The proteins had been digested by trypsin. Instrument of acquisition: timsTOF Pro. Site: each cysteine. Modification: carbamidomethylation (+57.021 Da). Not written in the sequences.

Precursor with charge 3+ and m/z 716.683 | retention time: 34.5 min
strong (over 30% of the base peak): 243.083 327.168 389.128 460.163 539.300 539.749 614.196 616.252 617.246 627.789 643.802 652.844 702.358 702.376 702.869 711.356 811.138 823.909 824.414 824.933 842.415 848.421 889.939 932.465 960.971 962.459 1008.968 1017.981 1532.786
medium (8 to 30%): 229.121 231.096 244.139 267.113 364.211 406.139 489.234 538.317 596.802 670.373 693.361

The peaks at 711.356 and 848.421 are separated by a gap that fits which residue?
A difference of 137.065 is observed; it matches histidine (H), residue mass 137.059.

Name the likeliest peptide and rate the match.
LDGSEDQVLITEHGDLGHGR (very high)

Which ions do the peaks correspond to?
b2 229.121 | y9²⁺ 489.234 | y5 539.300 | y10²⁺ 539.749 | b6 617.246 | y12²⁺ 652.844 | y13-H2O²⁺ 693.361 | y13²⁺ 702.376 | y7 711.356 | y15²⁺ 823.909 | y15²⁺+i 824.414 | y8 848.421 | y19-H2O²⁺ 1008.968 | y19²⁺ 1017.981